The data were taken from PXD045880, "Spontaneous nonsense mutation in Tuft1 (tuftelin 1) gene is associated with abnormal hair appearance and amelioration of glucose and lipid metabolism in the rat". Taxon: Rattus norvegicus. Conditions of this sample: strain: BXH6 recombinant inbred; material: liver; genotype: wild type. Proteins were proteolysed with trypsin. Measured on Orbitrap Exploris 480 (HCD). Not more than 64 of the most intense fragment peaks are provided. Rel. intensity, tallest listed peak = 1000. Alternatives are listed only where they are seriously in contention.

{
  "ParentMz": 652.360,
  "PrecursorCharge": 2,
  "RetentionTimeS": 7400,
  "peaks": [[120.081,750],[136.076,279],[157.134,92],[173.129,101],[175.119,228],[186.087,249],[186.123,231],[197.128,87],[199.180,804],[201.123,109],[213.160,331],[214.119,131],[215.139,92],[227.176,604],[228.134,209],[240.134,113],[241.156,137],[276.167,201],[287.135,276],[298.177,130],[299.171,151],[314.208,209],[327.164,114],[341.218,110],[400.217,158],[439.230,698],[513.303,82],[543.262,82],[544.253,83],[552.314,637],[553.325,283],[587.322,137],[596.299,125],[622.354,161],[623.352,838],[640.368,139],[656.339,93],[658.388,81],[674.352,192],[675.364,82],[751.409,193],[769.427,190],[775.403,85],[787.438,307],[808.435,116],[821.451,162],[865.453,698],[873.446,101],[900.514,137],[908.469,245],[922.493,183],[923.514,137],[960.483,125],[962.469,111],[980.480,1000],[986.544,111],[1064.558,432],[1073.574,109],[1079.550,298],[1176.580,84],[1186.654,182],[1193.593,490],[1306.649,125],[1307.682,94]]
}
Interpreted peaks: y1 (175.119), y5 (587.322), b4 (299.171), immonium F (120.081)
Candidates:
1) VAAGISFAIPSDR [possible]
Neutral mass: 1302.705 Da